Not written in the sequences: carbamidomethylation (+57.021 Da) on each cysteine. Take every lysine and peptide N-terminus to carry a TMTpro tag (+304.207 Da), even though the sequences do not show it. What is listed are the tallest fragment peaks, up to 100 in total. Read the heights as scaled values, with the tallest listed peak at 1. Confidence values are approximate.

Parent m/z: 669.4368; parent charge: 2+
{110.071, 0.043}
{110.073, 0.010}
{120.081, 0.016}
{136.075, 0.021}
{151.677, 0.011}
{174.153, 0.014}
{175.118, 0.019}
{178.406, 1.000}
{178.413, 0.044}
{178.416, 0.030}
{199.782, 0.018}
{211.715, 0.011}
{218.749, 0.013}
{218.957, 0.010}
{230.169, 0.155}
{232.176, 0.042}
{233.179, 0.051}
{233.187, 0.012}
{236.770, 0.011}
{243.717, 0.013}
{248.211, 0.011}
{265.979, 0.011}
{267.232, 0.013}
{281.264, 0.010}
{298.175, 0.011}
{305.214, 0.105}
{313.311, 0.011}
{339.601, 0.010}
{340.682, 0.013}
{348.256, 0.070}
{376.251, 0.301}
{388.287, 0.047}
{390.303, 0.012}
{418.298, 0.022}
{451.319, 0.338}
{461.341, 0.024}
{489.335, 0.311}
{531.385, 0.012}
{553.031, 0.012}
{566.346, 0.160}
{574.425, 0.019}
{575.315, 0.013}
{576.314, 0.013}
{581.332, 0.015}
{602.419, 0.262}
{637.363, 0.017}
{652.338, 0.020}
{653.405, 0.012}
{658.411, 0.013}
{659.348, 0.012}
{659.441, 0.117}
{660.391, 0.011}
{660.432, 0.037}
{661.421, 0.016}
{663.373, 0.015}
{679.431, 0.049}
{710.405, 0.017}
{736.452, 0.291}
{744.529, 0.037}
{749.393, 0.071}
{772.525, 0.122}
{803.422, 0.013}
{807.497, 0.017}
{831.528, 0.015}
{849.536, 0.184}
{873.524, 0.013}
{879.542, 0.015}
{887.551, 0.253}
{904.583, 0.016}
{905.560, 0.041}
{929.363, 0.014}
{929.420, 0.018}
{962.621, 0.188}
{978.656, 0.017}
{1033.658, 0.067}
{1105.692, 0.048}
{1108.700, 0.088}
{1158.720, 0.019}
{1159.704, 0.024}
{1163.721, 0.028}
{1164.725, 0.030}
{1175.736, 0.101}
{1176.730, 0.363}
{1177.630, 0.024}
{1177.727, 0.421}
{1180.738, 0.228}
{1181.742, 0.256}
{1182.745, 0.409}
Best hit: ALLGLDK
Match confidence: 99%
Intensity explained: 41%
Cleavages seen: 6 of 6
Observed mass: 1336.859 Da
Residues the ladder does not order: none
Marked peaks:
  451.32 y1
  489.34 b2
  376.25 b1
  736.45 y4
  602.42 b3
  887.55 b6
  962.62 y6
  849.54 y5
  566.35 y2
  772.53 b5
  659.44 b4
  305.21 tag ion
  348.26 a1
  679.43 y3
  660.43 prec-H2O^2
  744.53 a5
  461.34 a2
  574.43 a3
  661.42 y3-H2O
  831.53 y5-H2O

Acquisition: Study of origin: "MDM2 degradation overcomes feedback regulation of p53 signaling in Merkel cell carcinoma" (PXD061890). Derived from Homo sapiens. The digest was prepared with trypsin. Setup: Orbitrap Fusion Lumos, HCD.